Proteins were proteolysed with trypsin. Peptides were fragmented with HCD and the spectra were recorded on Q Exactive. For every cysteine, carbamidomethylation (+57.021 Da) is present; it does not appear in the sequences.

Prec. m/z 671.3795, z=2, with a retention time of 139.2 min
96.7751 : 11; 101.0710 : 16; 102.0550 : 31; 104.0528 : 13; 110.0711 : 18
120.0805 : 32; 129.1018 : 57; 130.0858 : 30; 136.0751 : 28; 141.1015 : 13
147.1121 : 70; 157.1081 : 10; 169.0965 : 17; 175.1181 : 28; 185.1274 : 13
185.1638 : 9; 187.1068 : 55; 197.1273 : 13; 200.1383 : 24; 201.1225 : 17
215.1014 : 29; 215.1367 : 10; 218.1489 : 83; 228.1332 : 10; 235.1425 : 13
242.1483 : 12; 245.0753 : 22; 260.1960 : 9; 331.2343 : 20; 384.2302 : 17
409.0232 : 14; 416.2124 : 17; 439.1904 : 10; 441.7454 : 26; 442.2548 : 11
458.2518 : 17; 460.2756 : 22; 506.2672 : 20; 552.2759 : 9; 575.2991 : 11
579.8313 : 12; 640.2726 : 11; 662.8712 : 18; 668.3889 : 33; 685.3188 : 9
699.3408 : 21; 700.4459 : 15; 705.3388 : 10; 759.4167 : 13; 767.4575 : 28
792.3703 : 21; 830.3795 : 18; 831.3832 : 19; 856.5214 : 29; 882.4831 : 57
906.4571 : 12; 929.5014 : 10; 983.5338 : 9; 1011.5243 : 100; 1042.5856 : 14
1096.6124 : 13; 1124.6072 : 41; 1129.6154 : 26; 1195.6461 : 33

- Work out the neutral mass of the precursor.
  The value is 1340.744 Da, the product of (m/z − 1.00728) and 2.

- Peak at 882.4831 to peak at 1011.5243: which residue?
  Spacing 129.0412 -> glutamate (E), residue mass 129.0426.

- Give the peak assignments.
  147.1121 y1
218.1489 y2
331.2343 y3
460.2756 y4
575.2991 y5
458.2518 b4
668.3889 b6
767.4575 b7
384.2302 b7 2+
882.4831 b8
441.7454 b8 2+
1011.5243 b9
506.2672 b9 2+
1124.6072 b10
1195.6461 b11
129.1018 y1-H2O
130.0858 y1-NH3
200.1383 y2-H2O
201.1225 y2-NH3
983.5338 a9
1096.6124 a10
662.8712 p-NH3 2+
141.1015 internal AP-CO
169.0965 internal AP
185.1274 internal IA
187.1068 internal VD-CO
215.1014 internal VD
245.0753 internal DE
102.0550 imm E
104.0528 imm M

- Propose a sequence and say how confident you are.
  RMVAPIVDEIAK (99%)

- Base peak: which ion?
  m/z 1011.5243 corresponds to b9, i.e. the first 9 residues (RMVAPIVDE), charge 1+.

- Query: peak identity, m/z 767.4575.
  Assignment for m/z 767.4575: b7, i.e. the first 7 residues (RMVAPIV), charge 1+.

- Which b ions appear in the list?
  b4, b6, b7, b8, b9, b10 and b11.